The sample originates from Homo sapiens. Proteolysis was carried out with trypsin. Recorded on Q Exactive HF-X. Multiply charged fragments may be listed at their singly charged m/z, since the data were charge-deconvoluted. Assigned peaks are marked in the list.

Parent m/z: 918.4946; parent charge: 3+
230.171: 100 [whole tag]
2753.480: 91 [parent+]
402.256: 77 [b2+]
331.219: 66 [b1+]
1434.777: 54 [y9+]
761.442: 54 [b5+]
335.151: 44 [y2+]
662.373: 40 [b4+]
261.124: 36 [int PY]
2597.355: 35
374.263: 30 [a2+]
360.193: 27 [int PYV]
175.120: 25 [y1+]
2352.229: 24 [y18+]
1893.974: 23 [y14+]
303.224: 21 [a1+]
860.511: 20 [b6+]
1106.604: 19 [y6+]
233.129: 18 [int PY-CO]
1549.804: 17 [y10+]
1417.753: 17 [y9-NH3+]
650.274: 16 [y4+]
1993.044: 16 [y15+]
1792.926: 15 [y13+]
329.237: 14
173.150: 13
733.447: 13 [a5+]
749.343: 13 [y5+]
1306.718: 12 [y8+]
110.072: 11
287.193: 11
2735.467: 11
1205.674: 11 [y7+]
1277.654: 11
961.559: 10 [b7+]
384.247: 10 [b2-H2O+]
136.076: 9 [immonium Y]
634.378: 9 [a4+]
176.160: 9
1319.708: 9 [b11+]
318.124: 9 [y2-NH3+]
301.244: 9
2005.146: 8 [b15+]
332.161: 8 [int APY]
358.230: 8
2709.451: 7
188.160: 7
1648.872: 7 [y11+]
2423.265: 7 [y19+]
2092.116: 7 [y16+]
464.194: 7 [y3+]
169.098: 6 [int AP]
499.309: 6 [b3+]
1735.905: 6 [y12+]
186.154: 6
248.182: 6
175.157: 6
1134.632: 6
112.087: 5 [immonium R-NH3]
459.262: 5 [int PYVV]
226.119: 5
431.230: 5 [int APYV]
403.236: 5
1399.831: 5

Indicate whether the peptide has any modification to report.
Yes, modified as follows: a TMT 6/10/11-plex tag on the N-terminus, a TMT 6/10/11-plex tag on K15 and carbamidomethylation on C19.

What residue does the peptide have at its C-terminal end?
Arginine, written R.

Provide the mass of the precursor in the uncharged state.
2752.462 Da. Working: subtract the proton mass 1.00728 from the m/z, then multiply by 3.

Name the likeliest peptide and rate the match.
[TMT6plex]-TAPYVVTGSVDQTVK[TMT6plex]VWEC[Carbamidomethyl]R - 0.99

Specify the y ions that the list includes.
y1, y2, y3, y4, y5, y6, y7, y8, y9, y10, y11, y12, y13, y14, y15, y16, y18 and y19.

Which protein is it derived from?
Platelet-activating factor acetylhydrolase IB subunit beta (PAFAH1B1, P43034), residues 391 to 410.

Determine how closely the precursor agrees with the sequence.
The computed m/z is 918.4947; the error is therefore -0.1 ppm.